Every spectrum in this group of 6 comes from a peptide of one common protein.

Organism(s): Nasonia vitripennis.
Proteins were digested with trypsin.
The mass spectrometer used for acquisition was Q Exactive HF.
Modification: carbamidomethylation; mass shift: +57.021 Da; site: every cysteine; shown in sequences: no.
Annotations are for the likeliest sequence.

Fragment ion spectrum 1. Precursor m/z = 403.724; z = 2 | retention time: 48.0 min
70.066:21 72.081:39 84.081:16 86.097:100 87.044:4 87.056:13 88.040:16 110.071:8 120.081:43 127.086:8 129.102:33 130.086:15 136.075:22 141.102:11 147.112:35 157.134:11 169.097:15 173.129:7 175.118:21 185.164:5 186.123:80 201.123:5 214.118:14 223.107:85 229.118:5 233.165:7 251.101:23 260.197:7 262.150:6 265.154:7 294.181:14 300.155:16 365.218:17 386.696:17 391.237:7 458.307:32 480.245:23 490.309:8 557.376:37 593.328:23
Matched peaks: 147.11 y1, 294.18 y2, 365.22 y3, 480.25 y4, 593.33 y5, 214.12 b2, 129.10 y1-H2O, 130.09 y1-NH3, 87.06 a1, 186.12 a2, 201.12 int(ID-CO), 229.12 int(ID), 300.16 int(IDA), 72.08 imm. V, 84.08 imm. K-NH3, 86.10 imm. L/I, 88.04 imm. D, 120.08 imm. F
Ranking:
  NVIDAFK (confident)

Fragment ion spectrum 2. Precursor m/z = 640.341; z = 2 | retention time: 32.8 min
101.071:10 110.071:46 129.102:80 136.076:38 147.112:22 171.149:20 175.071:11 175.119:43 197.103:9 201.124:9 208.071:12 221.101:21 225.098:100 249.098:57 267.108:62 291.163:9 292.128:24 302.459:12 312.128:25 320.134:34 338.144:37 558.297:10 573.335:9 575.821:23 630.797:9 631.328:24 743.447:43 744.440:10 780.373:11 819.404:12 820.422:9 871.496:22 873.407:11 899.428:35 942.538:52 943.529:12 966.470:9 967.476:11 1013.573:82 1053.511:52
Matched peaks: 175.12 y1, 573.34 y5, 743.45 y7, 871.50 y8, 942.54 y9, 1013.57 y10, 575.82 y11(2+), 267.11 b2, 338.14 b3, 249.10 b2-H2O, 320.13 b3-H2O, 631.33 precursor-H2O(2+), 101.07 imm. Q, 110.07 imm. H
Ranking:
  EHAAQGLGEVIR (confident)

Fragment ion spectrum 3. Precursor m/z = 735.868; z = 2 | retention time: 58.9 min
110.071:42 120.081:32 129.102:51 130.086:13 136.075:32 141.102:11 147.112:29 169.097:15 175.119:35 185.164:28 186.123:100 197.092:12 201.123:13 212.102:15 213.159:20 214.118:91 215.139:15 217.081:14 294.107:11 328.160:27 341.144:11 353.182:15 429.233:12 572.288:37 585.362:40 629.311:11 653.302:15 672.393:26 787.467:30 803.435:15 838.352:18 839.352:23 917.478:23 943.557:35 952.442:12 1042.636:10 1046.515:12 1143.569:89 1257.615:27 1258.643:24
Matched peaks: 147.11 y1, 585.36 y5, 672.39 y6, 803.44 y7, 917.48 y8, 1046.52 y9, 1143.57 y10, 572.29 y10(2+), 1257.62 y11, 629.31 y11(2+), 214.12 b2, 328.16 b3, 129.10 y1-H2O, 130.09 y1-NH3, 197.09 b2-NH3, 186.12 a2, 212.10 int(NP), 341.14 int(NPE)
Ranking:
  NVNPENMSPDLLK (confident)

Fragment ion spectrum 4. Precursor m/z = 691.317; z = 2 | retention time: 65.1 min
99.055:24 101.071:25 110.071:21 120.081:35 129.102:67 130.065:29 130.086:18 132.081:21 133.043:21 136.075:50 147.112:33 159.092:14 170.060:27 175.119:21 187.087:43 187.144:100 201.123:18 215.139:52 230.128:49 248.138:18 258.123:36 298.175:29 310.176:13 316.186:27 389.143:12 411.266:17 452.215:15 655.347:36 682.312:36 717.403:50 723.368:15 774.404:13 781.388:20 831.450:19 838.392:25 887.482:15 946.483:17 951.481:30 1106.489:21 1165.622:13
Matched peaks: 175.12 y1, 717.40 y6, 831.45 y7, 946.48 y8, 1106.49 y9, 258.12 b2-H2O, 101.07 a1, 248.14 a2, 682.31 precursor-H2O(2+), 120.08 imm. F, 133.04 imm. C(cam)
Ranking:
  QFCDNPANFLR (confident)
Likely co-fragmented peptide: TLTIIDTGIGM[+15.9949]TK (2+), giving 147.11 y1, 215.14 b2, 316.19 b3, 452.22 y4, 723.37 y7, 838.39 y8, 951.48 y9

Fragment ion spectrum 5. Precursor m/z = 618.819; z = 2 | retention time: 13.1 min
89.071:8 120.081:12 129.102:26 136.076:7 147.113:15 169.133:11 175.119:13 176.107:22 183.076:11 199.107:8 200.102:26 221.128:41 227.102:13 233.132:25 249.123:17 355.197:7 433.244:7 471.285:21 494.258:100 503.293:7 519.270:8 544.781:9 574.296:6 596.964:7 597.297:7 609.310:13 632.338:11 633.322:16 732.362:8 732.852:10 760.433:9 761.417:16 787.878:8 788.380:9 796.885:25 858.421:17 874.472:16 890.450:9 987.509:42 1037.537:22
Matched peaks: 175.12 y1, 503.29 y4, 632.34 y5, 760.43 y6, 874.47 y7, 1037.54 y8, 519.27 y8(2+), 200.10 b2, 574.30 y9-H2O(2+), 183.08 b2-NH3, 136.08 imm. Y
Ranking:
  AQYNKENTIR (confident)

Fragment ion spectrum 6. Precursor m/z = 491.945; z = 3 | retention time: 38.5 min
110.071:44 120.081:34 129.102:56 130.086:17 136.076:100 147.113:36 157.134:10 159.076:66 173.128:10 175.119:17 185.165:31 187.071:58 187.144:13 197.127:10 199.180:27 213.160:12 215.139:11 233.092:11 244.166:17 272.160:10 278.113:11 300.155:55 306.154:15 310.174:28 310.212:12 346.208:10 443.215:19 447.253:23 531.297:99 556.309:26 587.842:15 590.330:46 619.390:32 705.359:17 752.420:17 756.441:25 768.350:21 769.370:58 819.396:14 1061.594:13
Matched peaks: 147.11 y1, 310.17 y2, 756.44 y6, 447.25 y7(2+), 1061.59 y9, 531.30 y9(2+), 587.84 y10(2+), 187.07 b2, 300.16 b3, 129.10 y1-H2O, 130.09 y1-NH3, 159.08 a2, 272.16 a3, 185.17 int(VI-CO), 197.13 int(PV), 213.16 int(VI), 306.15 int(PAH), 310.21 int(PVI), 443.22 int(PAHH), 110.07 imm. H, 136.08 imm. Y
Ranking:
  DALIPAHHPVIYK (confident)
Likely co-fragmented peptide: YNDPFAQK (2+), giving 278.11 b2, 346.21 y3, 590.33 y5, 705.36 y6, 819.40 y7

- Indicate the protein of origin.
  DAD domain-containing protein (A0A7M7M662).